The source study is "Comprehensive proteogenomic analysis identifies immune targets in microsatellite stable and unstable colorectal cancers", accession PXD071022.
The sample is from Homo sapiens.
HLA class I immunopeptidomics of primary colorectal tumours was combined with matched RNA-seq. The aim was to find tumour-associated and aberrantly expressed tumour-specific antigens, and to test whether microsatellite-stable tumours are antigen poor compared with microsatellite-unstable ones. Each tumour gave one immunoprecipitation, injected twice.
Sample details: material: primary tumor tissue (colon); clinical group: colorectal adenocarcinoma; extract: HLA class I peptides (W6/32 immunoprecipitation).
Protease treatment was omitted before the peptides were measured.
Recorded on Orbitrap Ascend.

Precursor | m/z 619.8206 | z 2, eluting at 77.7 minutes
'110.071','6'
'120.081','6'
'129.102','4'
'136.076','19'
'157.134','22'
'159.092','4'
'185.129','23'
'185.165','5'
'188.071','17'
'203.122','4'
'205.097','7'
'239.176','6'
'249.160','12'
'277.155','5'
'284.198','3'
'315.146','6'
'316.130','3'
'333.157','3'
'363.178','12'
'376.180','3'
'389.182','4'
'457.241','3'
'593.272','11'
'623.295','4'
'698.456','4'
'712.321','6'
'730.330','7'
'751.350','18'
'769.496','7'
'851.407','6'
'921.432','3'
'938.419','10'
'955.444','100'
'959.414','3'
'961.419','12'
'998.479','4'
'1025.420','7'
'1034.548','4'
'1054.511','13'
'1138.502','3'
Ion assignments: y1 (205.097); y2 (333.157); y4 (593.272); y5 (730.330); y7 (955.444); y8 (1054.511); b2 (185.129); b3 (284.198); b9 (1034.548); y2-H2O (315.146); y2-NH3 (316.130); y7-NH3 (938.419); a2 (157.134); int(PQH) (363.178); int(PYQ) (389.182); int(PQHPY) (623.295); int(PQHPYQ) (751.350); imm. H (110.071); imm. Y (136.076); imm. W (159.092)
What it could be: {"LAVPQHPYQW": "99%"}
Calculated mass: 1237.6244 Da | Precursor error: +1.8 ppm | Share of listed intensity explained: 70% | Bonds covered: 6 of 9 | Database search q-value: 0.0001 | From protein: Nuclear factor of activated T-cells, cytoplasmic 1 (NFATC1, O95644) | Position in protein: 387-396